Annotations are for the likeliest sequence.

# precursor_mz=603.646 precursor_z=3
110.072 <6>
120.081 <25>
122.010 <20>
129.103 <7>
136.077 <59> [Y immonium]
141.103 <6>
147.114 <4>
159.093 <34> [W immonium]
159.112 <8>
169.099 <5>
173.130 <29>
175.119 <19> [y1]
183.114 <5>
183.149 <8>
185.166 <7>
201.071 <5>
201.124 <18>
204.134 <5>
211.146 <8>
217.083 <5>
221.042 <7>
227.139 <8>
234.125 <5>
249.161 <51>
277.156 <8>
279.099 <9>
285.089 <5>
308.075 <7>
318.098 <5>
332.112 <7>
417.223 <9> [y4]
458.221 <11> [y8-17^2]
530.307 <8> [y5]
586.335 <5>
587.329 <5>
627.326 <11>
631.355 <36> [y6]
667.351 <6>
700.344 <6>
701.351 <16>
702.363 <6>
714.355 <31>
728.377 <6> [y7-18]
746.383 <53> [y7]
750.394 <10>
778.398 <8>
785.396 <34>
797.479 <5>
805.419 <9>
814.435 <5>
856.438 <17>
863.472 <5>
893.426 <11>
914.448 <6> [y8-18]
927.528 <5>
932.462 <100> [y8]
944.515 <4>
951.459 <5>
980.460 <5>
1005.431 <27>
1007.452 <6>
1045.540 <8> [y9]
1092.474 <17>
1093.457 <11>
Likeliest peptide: ETIEKYLWDTLNAGR
Est. probability: 99%
Other candidates: -
Elemental formula: C81H125N21O26
Monoisotopic mass: 1807.9105 Da
Matched intensity: 39%
Cleavages seen: 7 of 14
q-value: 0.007
From protein: Citrate synthase, mitochondrial (CIT1, P00890)
Protein positions: 337-351
Observed mass: 1807.916 Da

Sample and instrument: The sample was sourced from Saccharomyces cerevisiae. Conditions of this sample: material: mitochondria; method: Orbitrap Exploris 480, DDA positive mode. The enzyme used for digestion was trypsin.